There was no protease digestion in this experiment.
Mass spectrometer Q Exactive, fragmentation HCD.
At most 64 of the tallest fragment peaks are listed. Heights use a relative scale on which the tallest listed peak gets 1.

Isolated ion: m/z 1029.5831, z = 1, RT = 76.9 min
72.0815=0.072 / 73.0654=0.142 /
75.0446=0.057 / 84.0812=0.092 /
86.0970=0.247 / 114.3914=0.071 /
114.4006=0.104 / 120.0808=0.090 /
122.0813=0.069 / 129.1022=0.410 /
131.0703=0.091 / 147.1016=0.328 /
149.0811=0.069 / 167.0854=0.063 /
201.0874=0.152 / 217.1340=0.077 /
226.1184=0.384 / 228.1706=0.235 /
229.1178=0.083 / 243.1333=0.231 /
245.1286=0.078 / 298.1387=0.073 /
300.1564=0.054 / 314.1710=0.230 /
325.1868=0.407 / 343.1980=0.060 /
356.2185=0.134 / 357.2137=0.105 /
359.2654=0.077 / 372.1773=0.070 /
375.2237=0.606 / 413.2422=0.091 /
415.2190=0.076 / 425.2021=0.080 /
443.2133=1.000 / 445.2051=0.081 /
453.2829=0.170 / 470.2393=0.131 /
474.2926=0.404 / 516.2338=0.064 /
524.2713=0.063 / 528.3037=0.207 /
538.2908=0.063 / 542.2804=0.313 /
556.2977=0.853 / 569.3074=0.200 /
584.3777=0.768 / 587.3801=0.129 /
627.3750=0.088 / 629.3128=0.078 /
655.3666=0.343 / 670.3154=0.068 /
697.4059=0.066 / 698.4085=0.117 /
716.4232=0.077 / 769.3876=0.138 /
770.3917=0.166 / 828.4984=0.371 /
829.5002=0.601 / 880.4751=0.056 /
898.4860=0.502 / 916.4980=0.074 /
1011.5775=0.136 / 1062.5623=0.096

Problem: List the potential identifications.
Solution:
- AEIEIVKDL (prob. 0.99)

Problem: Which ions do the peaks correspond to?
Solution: 72.0815 = imm(V), 84.0812 = imm(K-NH3), 86.0970 = imm(L/I), 201.0874 = b2, 228.1706 = internal VK, 229.1178 = y2-H2O, 243.1333 = internal EI, 314.1710 = b3, 343.1980 = internal VKD, 356.2185 = internal IEI, 357.2137 = y3-H2O, 372.1773 = internal EIE, 375.2237 = y3, 415.2190 = a4, 425.2021 = b4-H2O, 443.2133 = b4, 474.2926 = y4, 528.3037 = a5, 538.2908 = b5-H2O, 556.2977 = b5, 587.3801 = y5, 627.3750 = a6, 655.3666 = b6, 698.4085 = y6-H2O, 716.4232 = y6, 829.5002 = y7, 880.4751 = b8-H2O, 898.4860 = b8, 1011.5775 = parent-H2O

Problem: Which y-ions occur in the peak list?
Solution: y3, y4, y5, y6 and y7.